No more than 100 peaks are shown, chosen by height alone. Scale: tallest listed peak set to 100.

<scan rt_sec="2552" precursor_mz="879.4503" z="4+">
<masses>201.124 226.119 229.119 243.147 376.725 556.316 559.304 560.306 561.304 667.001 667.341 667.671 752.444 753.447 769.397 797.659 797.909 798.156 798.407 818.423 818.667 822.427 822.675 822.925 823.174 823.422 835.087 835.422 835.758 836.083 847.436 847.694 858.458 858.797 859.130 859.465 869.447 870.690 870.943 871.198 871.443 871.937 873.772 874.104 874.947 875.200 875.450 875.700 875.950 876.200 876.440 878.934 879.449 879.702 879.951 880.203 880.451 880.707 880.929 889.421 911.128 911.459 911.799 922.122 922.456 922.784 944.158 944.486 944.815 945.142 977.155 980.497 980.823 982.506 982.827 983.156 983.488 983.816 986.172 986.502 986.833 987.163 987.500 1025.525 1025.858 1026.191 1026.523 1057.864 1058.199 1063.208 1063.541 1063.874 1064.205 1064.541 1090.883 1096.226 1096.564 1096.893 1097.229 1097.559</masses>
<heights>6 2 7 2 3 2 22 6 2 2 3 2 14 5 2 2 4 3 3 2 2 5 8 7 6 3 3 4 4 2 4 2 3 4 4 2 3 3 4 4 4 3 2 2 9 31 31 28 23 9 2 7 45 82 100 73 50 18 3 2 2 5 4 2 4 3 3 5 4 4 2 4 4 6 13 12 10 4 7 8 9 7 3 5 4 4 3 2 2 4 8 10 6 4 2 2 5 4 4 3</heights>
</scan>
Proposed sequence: EVVNKDVLDVYIEHRLMMEQRSRDPGMVR
Confidence: fairly confident
Modifications: none
Monoisotopic mass: 3513.7643 Da
Matched intensity: 71%
Bonds covered: 9 of 28
From protein: DNA replication licensing factor MCM7 (MCM7, P33993)
Taxon: Homo sapiens
Observed mass: 3513.772 Da
Stretches of unproven order: E1-V2, N4-K5, L8-D9, Y11-E13, H14-D24, P25-R29
Peak identities: 201.12 (a2) | 229.12 (b2) | 556.32 (b10++) | 559.30 (y5) | 560.31 (y5 M+1) | 667.00 (y16+++) | 667.34 (b6-H2O) | 797.66 (y26++++) | 797.91 (y26++++ M+1) | 798.16 (y26++++ M+2) | 798.41 (y26++++ M+3) | 818.42 (b14-H2O++) | 822.43 (y27++++) | 822.68 (y27++++ M+1) | 822.93 (y27++++ M+2) | 823.17 (y27++++ M+3) | 835.09 (y20+++) | 835.42 (y20+++ M+1) | 835.76 (y20+++ M+2) | 874.95 (precursor-H2O++++) | 875.20 (precursor-NH3++++) | 875.45 (precursor-NH3++++ M+1) | 875.70 (precursor-NH3++++ M+2) | 875.95 (precursor-NH3++++ M+3) | 879.45 (precursor++++) | 879.70 (precursor++++ M+1) | 879.95 (precursor++++ M+2) | 880.20 (precursor++++ M+3) | 911.13 (y22+++) | 911.46 (y22+++ M+1) | 911.80 (y22+++ M+2) | 922.46 (y15-H2O++) | 944.16 (y23+++) | 944.49 (y23+++ M+1) | 944.82 (y23+++ M+2) | 945.14 (y23+++ M+3) | 982.51 (y24+++) | 986.17 (b24+++) | 986.50 (b24+++ M+1) | 986.83 (b24+++ M+2) | 987.16 (b24+++ M+3) | 1063.21 (y26+++) | 1063.54 (y26+++ M+1) | 1063.87 (y26+++ M+2) | 1064.21 (y26+++ M+3) | 1096.23 (y27+++) | 1096.56 (y27+++ M+1) | 1096.89 (y27+++ M+2) | 1097.23 (y27+++ M+3)

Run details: Sample source (organism): Homo sapiens. Protease for the digest: trypsin. Precursors were fragmented using HCD.